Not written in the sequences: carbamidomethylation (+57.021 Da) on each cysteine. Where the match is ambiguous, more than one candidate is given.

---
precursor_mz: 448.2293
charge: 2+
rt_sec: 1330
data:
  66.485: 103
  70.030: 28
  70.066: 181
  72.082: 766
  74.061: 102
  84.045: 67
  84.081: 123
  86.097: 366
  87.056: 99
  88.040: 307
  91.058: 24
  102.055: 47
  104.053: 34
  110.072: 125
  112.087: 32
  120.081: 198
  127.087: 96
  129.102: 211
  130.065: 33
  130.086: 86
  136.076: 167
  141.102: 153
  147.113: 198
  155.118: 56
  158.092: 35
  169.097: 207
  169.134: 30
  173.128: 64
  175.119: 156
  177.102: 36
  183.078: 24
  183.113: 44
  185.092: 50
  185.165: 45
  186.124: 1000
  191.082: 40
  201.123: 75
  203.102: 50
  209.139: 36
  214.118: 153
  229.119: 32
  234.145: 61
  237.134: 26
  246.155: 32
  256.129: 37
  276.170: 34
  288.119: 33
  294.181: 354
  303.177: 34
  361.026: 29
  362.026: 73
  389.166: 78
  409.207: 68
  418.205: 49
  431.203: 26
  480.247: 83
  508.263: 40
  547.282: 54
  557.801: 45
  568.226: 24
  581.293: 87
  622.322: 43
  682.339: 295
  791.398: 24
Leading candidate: NVTTADFK, 99%
Calculated monoisotopic mass: 894.4447 Da
Intensity explained: 62%
Bonds covered: 6 of 7
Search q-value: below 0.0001
Peak annotations: imm. V = 72.082, imm. T = 74.061, imm. K-NH3 = 84.081, a1 = 87.056, imm. D = 88.040, imm. F = 120.081, y1-H2O = 129.102, y1-NH3 = 130.086, y1 = 147.113, internal VT-CO = 173.128, internal VT-H2O = 183.113, internal TT-H2O = 185.092, a2 = 186.124, internal VT = 201.123, internal TT = 203.102, b2 = 214.118, y2-H2O = 276.170, internal TAD = 288.119, y2 = 294.181, internal TTAD = 389.166, y3 = 409.207, y4 = 480.247, y5 = 581.293, y6 = 682.339

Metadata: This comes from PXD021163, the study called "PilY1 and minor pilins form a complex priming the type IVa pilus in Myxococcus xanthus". Biological source: Myxococcus xanthus DK 1622. The study asks how PilY1 and four minor pilins contribute to type IVa pilus extension in Myxococcus xanthus. Label-free proteomics was used on whole-cell extracts of cells grown on CTT agar and on pull-downs of tagged PilY1.3 or PilW3 against tagged GFP controls, to find interaction partners within the pilus machine. Sample conditions: strain: DK1622 derivative. The proteins had been digested by trypsin. For these measurements the instrument was Q Exactive.